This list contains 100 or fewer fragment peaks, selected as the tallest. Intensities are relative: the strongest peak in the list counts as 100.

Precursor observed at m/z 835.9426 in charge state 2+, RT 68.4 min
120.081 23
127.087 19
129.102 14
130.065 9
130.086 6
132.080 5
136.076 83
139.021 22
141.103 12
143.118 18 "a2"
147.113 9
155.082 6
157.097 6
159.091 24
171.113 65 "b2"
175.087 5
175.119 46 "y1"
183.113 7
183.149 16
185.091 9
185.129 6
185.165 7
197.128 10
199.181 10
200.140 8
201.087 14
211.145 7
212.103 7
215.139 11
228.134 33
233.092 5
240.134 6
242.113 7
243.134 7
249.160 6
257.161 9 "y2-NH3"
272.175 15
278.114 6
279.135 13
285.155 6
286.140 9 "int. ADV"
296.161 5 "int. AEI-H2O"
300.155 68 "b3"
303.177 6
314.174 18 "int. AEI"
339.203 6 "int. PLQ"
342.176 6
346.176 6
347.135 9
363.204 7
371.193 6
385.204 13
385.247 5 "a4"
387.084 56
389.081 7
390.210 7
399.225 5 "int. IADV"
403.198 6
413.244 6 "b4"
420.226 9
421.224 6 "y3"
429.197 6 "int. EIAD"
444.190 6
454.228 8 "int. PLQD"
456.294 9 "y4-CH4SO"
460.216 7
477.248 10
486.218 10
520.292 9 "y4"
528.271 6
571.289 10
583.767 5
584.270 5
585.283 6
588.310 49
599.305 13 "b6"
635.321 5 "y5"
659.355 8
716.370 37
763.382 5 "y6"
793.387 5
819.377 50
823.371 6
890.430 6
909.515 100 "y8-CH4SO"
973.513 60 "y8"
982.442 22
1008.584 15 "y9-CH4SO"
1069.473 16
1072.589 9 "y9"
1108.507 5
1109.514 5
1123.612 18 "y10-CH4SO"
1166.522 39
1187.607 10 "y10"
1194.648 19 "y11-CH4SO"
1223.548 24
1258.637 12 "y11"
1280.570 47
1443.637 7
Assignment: VAEIADVPLQDVM(ox)VR [near certain]
Modified residues: oxidation on M13
Elemental formula: C72H123N19O24S
Calculated monoisotopic mass: 1669.8709 Da
Explained intensity: 36%
Order not shown by the fragments: V1-A2, P8-L9, M13-V14

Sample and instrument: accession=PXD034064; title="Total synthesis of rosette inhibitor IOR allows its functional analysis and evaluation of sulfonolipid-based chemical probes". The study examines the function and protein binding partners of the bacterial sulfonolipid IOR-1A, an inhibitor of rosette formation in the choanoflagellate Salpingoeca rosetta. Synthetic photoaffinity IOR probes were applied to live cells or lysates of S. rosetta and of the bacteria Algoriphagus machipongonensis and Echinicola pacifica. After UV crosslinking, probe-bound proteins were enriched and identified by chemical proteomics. Digestion protease: trypsin.